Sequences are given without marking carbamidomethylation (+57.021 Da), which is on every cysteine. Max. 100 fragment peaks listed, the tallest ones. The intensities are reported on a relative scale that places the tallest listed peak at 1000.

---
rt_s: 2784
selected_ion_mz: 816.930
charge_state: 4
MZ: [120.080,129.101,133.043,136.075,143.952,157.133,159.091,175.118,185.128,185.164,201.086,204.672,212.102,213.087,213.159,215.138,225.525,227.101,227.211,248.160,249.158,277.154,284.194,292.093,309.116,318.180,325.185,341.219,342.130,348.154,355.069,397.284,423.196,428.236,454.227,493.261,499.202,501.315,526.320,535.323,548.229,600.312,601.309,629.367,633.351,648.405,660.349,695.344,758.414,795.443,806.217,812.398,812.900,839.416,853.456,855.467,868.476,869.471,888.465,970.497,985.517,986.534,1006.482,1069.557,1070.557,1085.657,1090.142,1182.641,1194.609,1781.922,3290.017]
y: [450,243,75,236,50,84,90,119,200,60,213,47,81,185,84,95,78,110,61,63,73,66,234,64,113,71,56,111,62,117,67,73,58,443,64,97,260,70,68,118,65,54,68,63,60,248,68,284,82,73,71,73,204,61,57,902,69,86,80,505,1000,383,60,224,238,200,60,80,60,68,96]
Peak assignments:
175.12  y1
501.32  y4
629.37  y5
758.41  y6
855.47  y7
428.24  y7 2+
970.50  y8
1069.56  y9
1182.64  y10
185.13  b2
284.19  b3
397.28  b4
526.32  b5
795.44  b15 2+
157.13  a2
342.13  int(DPE)
454.23  int(PEQV)
120.08  imm F
133.04  imm C(cam)
1070.56  y9 13C
Top hit: ALVLEQLTPALHSTN(+0.98)FSCVLVDPEQVVQR, 45%; ALVLEQ(+0.98)LTPALHSTNFSCVLVDPEQVVQR, 25%; ALVLEQLTPALHSTNFSCVLVDPEQVVQR as its M+1 isotope, 20%
Protein match: Interleukin-18-binding protein (IL18BP, O95998); Protein positions: 133-161; Taxon: Homo sapiens; Measured neutral mass: 3263.691 Da

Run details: The sample derives from Homo sapiens. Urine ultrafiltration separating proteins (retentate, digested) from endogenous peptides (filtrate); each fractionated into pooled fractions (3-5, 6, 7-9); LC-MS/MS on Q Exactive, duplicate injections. The sample: material: urine; clinical group: healthy; extract: protein fraction (ultrafiltration retentate, digested); fraction: fraction 3-5; method: LC-MS/MS, Q Exactive. The experiment used HCD for fragmentation.